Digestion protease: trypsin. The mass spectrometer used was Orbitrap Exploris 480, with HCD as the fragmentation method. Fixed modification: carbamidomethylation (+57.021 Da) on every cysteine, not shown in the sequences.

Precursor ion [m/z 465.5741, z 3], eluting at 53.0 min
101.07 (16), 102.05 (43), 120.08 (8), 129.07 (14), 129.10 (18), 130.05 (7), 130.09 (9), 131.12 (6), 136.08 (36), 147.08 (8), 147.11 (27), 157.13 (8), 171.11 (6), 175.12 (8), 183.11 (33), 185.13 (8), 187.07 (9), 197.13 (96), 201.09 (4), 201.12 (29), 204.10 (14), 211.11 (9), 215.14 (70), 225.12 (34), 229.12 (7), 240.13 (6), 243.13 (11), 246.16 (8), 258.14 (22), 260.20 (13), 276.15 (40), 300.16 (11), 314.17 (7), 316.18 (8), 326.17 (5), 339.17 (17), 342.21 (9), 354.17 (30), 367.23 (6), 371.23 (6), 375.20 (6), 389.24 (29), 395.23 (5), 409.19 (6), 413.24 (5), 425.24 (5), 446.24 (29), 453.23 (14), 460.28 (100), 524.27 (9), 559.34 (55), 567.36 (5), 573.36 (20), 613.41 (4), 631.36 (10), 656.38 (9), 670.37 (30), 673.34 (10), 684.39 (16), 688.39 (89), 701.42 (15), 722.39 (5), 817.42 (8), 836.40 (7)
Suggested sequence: CKEALAYIAEAR
Estimated probability: 85%
Lower-ranked matches: nothing close
Bond coverage: 6 of 11
Order not shown by the fragments: C1-A6
Peak identities:
101.07 16 unassigned
102.05 43 E immonium
120.08 8 unassigned
129.07 14 unassigned
129.10 18 unassigned
130.05 7 unassigned
130.09 9 unassigned
131.12 6 unassigned
136.08 36 Y immonium
147.08 8 unassigned
147.11 27 unassigned
157.13 8 unassigned
171.11 6 unassigned
175.12 8 y(1)
183.11 33 unassigned
185.13 8 unassigned
187.07 9 unassigned
197.13 96 unassigned
201.09 4 unassigned
201.12 29 unassigned
204.10 14 unassigned
211.11 9 unassigned
215.14 70 unassigned
225.12 34 unassigned
229.12 7 unassigned
240.13 6 unassigned
243.13 11 unassigned
246.16 8 y(2)
258.14 22 unassigned
260.20 13 unassigned
276.15 40 unassigned
300.16 11 unassigned
314.17 7 unassigned
316.18 8 unassigned
326.17 5 unassigned
339.17 17 unassigned
342.21 9 unassigned
354.17 30 unassigned
367.23 6 unassigned
371.23 6 unassigned
375.20 6 y(3)
389.24 29 unassigned
395.23 5 unassigned
409.19 6 unassigned
413.24 5 unassigned
425.24 5 unassigned
446.24 29 y(4)
453.23 14 unassigned
460.28 100 unassigned
524.27 9 unassigned
559.34 55 unassigned
567.36 5 unassigned
573.36 20 unassigned
613.41 4 unassigned
631.36 10 unassigned
656.38 9 unassigned
670.37 30 unassigned
673.34 10 b(6)
684.39 16 unassigned
688.39 89 unassigned
701.42 15 unassigned
722.39 5 y(6)
817.42 8 unassigned
836.40 7 b(7)